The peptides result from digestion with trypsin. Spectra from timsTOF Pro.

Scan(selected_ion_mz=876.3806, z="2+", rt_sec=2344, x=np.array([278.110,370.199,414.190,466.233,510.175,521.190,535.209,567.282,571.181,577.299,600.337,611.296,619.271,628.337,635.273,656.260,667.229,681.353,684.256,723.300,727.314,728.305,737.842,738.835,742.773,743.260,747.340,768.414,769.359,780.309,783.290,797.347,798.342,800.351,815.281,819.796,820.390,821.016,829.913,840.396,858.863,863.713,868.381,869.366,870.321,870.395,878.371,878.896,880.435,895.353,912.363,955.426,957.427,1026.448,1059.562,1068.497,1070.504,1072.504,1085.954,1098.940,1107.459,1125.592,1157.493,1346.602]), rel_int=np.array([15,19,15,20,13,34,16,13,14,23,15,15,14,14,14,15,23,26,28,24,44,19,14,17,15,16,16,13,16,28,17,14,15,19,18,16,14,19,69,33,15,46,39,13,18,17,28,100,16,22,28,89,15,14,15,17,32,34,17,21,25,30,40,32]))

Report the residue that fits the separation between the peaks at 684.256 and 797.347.
The distance between the peaks is 113.091, which fits the residue mass of leucine or isoleucine (L/I), 113.084.

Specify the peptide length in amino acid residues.
Length: 13 residues.

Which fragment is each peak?
y3 466.233; y4 567.282; y5 727.314; y6 840.396; y7 955.426; y8 1068.497; y10 1346.602; y11²⁺ 737.842; b2 278.110; b4 521.190; b5 684.256; b6 797.347; b7 912.363; b5-NH3 667.229; b6-NH3 780.309; b7-NH3 895.353; a5 656.260

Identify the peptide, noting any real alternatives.
YNQDYLDIC[+57.0215]TYQR
Assignment confidence: 0.99
Competing matches: none in contention

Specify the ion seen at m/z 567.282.
The annotation at m/z 567.282 is y4, which stands for the last 4 residues (TYQR), charge 1+.

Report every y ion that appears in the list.
y3, y4, y5, y6, y7, y8, y10 and y11.

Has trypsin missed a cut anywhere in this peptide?
No site was missed.

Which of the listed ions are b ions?
b2, b4, b5, b6 and b7.